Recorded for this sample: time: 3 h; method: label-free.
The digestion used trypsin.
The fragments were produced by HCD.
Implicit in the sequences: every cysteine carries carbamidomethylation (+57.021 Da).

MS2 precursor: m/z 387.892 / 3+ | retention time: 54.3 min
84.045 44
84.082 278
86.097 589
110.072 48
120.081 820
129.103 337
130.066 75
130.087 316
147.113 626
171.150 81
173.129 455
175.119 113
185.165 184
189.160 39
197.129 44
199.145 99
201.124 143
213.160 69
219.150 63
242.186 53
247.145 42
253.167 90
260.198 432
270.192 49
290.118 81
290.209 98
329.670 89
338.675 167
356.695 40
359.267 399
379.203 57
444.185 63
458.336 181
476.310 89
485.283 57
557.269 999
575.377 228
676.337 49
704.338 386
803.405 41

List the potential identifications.
IRDGDFVVLK
Certainty: 0.99

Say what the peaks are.
557.269  b5
120.081  Imm-F
147.113  y1
86.097  Imm-L/I
260.198  y2
359.267  y3
704.338  b6
129.103  y1-H2O
130.087  y1-NH3
84.082  Imm-K-NH3
185.165  internal VL-CO
458.336  y4
199.145  internal VV
253.167  b2-NH3
171.150  internal VV-CO
213.160  internal VL
444.185  internal RDGD
219.150  internal FV-CO
242.186  y2-H2O
270.192  b2
247.145  internal FV
803.405  b7

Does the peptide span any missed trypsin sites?
1, located after R2.

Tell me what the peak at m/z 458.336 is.
You are looking at y4 at m/z 458.336, which corresponds to the last 4 residues (VVLK), charge 1+.